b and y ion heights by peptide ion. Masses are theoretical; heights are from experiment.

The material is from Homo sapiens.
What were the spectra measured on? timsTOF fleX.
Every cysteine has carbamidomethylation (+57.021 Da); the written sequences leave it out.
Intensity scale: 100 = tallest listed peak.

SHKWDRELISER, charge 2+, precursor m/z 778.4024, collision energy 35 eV
353.193(67%) (b3)
504.278(24%) (y4)
539.273(55%) (b4)
617.362(54%) (y5)
654.299(100%) (b5)
746.404(50%) (y6)
810.401(50%) (b6)
902.505(40%) (y7)
939.443(44%) (b7)
1017.532(34%) (y8)
1052.527(16%) (b8)
1203.612(36%) (y9)
1381.686(21%) (b11)

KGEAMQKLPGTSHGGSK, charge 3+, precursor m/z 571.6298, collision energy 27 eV
323.155(94%) (b6^2)
387.202(65%) (b7^2)
485.247(100%) (y5)
517.244(87%) (b5)
571.305(73%) (b11^2)
572.279(60%) (y6)
664.343(55%) (y13^2)
764.383(63%) (y15^2)

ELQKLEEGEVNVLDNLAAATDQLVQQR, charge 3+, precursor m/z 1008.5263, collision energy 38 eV
431.236(57%) (y3)
529.783(65%) (y9^2)
530.305(62%) (y4)
565.302(43%) (y10^2)
600.820(51%) (y11^2)
635.320(41%) (b11^2)
643.389(23%) (y5)
657.362(35%) (y12^2)
684.854(59%) (b12^2)
741.396(59%) (b13^2)
741.414(34%) (b6)
771.447(46%) (y6)
771.897(57%) (y14^2)
855.931(57%) (b15^2)
870.457(19%) (b7)
886.474(43%) (y7)
912.473(100%) (b16^2)
934.995(61%) (y17^2)
947.991(57%) (b17^2)
983.510(92%) (b18^2)
984.529(62%) (y18^2)
987.522(35%) (y8)
1019.029(67%) (b19^2)
1056.521(32%) (b9)
1058.559(78%) (y9)
1069.552(33%) (b20^2)
1127.066(80%) (b21^2)
1129.596(62%) (y10)
1155.589(15%) (b10)
1191.095(54%) (b22^2)
1200.633(62%) (y11)
1206.604(46%) (y22^2)
1247.637(54%) (b23^2)
1269.632(25%) (b11)
1297.171(43%) (b24^2)
1361.201(65%) (b25^2)
1542.787(44%) (y14)

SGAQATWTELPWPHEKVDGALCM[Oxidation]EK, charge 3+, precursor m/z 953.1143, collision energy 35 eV
415.194(35%) (b5)
516.241(10%) (b6)
583.221(40%) (y4)
648.302(100%) (y11^2)
702.321(48%) (b7)
716.832(91%) (y12^2)
765.358(70%) (y13^2)
767.343(63%) (y6)
803.368(22%) (b8)
906.924(96%) (y15^2)
932.411(42%) (b9)
1027.987(50%) (y17^2)
1045.495(23%) (b10)
1078.511(70%) (y18^2)
1171.551(48%) (y19^2)
1222.075(62%) (y20^2)
1257.593(46%) (y21^2)
1321.623(23%) (y22^2)

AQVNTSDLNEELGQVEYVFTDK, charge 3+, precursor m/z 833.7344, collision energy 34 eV
299.171(67%) (b3)
510.256(100%) (y4)
514.262(52%) (b5)
564.782(66%) (y9^2)
593.293(55%) (y10^2)
601.294(58%) (b6)
609.324(58%) (y5)
649.835(74%) (y11^2)
716.321(38%) (b7)
772.388(43%) (y6)
829.405(58%) (b8)
835.899(22%) (y14^2)
901.430(41%) (y7)
943.448(29%) (b9)
1000.499(8%) (y8)
1072.491(42%) (b10)
1128.557(35%) (y9)
1185.579(42%) (y10)
1201.533(60%) (b11)
1298.663(36%) (y11)
1314.617(52%) (b12)

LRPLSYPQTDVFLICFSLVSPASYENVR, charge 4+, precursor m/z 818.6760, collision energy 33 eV
468.233(72%) (y8^2)
478.272(75%) (b8^2)
511.749(100%) (y9^2)
517.273(44%) (y4)
561.283(47%) (y10^2)
567.361(27%) (b5)
586.309(71%) (b10^2)
635.843(76%) (b11^2)
680.336(35%) (y5)
709.377(31%) (b12^2)
730.425(38%) (b6)
734.875(97%) (y13^2)
765.919(56%) (b13^2)
767.368(45%) (y6)
822.461(71%) (b14^2)
827.477(37%) (b7)
838.405(45%) (y7)
871.433(40%) (y15^2)
902.477(56%) (b15^2)
927.975(43%) (y16^2)
935.458(83%) (y8)
955.536(19%) (b8)
976.011(40%) (b16^2)
1019.527(61%) (b17^2)
1022.490(47%) (y9)
1051.043(67%) (y18^2)
1056.584(32%) (b9)
1076.069(42%) (b18^2)
1121.559(70%) (y10)
1125.603(53%) (b19^2)
1159.080(56%) (y20^2)
1169.119(45%) (b20^2)
1223.110(7%) (y21^2)
1234.643(19%) (y11)
1271.636(41%) (y22^2)
1417.747(8%) (b12)

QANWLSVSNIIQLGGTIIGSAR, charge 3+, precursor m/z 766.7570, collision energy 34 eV
314.146(20%) (b3)
333.188(24%) (y3)
390.210(14%) (y4)
472.780(24%) (y10^2)
500.225(14%) (b4)
503.294(37%) (y5)
536.809(16%) (y11^2)
593.351(29%) (y12^2)
613.309(24%) (b5)
616.378(16%) (y6)
700.341(18%) (b6)
717.425(17%) (y7)
750.431(24%) (y15^2)
774.447(32%) (y8)
799.410(11%) (b7)
831.468(100%) (y9)
843.481(16%) (y17^2)
886.442(9%) (b8)
944.552(38%) (y10)
1000.485(13%) (b9)
1072.611(41%) (y11)
1113.569(23%) (b10)
1185.695(14%) (y12)
1226.653(4%) (b11)
1354.711(6%) (b12)

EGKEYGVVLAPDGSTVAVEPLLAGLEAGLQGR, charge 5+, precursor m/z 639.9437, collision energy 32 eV
360.199(12%) (y3)
365.696(44%) (y7^2)
382.185(36%) (b7^2)
422.238(37%) (y8^2)
431.719(43%) (b8^2)
444.209(36%) (b4)
473.283(23%) (y4)
486.267(46%) (y10^2)
488.261(4%) (b9^2)
523.779(26%) (b10^2)
530.305(93%) (y5)
542.809(39%) (y11^2)
599.351(50%) (y12^2)
601.342(22%) (y6)
607.272(27%) (b5)
647.878(59%) (y13^2)
664.294(31%) (b6)
712.399(22%) (y14^2)
730.384(100%) (y7)
752.370(24%) (b15^2)
763.362(68%) (b7)
843.468(13%) (y8)
846.986(25%) (y17^2)
862.430(44%) (b8)
886.957(9%) (b18^2)
900.490(93%) (y9)
951.478(23%) (b19^2)
971.527(9%) (y10)
975.515(50%) (b9)
1046.552(24%) (b10)
1084.611(28%) (y11)
1143.604(4%) (b11)
1258.631(23%) (b12)
1294.748(27%) (y13)
1503.733(7%) (b15)

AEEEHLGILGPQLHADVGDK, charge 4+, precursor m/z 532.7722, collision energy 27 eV
262.140(50%) (y2)
371.180(64%) (y7^2)
418.230(52%) (y4)
427.722(62%) (y8^2)
533.257(59%) (y5)
540.278(51%) (y10^2)
568.788(58%) (y11^2)
596.231(31%) (b5)
604.294(41%) (y6)
625.330(44%) (y12^2)
681.872(64%) (y13^2)
694.364(39%) (b13^2)
709.315(37%) (b6)
710.383(54%) (y14^2)
741.353(32%) (y7)
766.337(32%) (b7)
766.925(100%) (y15^2)
835.455(55%) (y16^2)
854.437(32%) (y8)
879.421(35%) (b8)
899.976(68%) (y17^2)
982.495(29%) (y9)
1079.548(36%) (y10)
1136.569(65%) (y11)